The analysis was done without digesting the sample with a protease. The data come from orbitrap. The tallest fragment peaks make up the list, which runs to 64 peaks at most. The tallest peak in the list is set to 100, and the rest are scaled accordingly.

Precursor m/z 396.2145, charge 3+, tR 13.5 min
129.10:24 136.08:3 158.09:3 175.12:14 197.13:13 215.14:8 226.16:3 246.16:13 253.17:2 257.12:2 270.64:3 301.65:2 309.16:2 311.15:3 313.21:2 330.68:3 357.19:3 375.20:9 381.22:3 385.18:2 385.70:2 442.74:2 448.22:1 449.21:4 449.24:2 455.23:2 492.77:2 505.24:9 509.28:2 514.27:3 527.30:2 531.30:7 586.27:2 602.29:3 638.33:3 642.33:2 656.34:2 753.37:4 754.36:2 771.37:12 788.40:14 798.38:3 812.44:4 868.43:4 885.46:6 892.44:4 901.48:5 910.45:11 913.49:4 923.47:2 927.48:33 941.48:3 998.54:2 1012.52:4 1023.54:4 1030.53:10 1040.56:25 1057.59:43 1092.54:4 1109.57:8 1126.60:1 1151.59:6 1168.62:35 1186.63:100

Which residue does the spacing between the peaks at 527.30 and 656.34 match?
The step is 129.04; glutamate (E) has residue mass 129.04 and matches it.

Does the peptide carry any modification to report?
None.

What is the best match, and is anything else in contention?
- ELRQEREAR [99%]

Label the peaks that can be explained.
- 158.09: y1-NH3
- 175.12: y1
- 215.14: a2
- 246.16: y2
- 330.68: y5^2
- 357.19: y3-H2O
- 375.20: y3
- 381.22: b3-H2O
- 385.70: y6-H2O^2
- 509.28: b4-H2O
- 514.27: y4-NH3
- 527.30: b4
- 531.30: y4
- 638.33: b5-H2O
- 642.33: y5-H2O
- 656.34: b5
- 771.37: y6-NH3
- 788.40: y6
- 812.44: b6
- 913.49: a7
- 923.47: b7-H2O
- 927.48: y7-NH3
- 941.48: b7
- 1012.52: b8
- 1040.56: y8-NH3
- 1057.59: y8
- 1186.63: p

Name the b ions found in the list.
b4, b5, b6, b7 and b8.